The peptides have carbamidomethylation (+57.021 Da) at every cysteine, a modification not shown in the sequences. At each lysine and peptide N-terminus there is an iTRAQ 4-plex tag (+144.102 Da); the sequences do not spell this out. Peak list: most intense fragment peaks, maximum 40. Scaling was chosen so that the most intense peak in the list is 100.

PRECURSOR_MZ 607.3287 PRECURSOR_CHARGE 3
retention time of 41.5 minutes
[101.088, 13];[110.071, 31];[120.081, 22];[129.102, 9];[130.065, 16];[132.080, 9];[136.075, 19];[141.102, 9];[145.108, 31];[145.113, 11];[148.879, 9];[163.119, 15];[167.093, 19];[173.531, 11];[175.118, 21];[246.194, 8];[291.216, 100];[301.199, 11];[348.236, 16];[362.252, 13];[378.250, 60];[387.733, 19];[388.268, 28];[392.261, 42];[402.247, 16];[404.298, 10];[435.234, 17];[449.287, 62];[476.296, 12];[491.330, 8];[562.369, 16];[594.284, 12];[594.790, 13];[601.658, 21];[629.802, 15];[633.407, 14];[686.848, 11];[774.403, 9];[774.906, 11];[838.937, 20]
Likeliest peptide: QELEREEEALASK
Probability: 99%
Formula: C71[13C]6H130N20[15N]2O28
Error: +4.2 ppm
Backbone bonds with an ion: 6 of 12
Taxon: Homo sapiens
Measured neutral mass: 1818.964 Da
Residues whose order the peaks leave open: E2-E8
Peak assignments: [(291.216, "y1 +K"), (378.250, "y2 +S"), (449.287, "y3 +A"), (562.369, "y4 +L"), (633.407, "y5 +A"), (774.403, "y12^2+"), (594.284, "b8^2+"), (629.802, "b9^2+ +A"), (601.658, "parent-NH3^3+"), (145.108, "cleaved tag"), (594.790, "b8^2+ M+1"), (774.906, "y12^2+ M+1")]

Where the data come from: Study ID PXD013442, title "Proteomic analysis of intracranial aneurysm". The sample was sourced from Homo sapiens. Digested with trypsin. The instrument was LTQ Orbitrap, and the fragmentation method was HCD.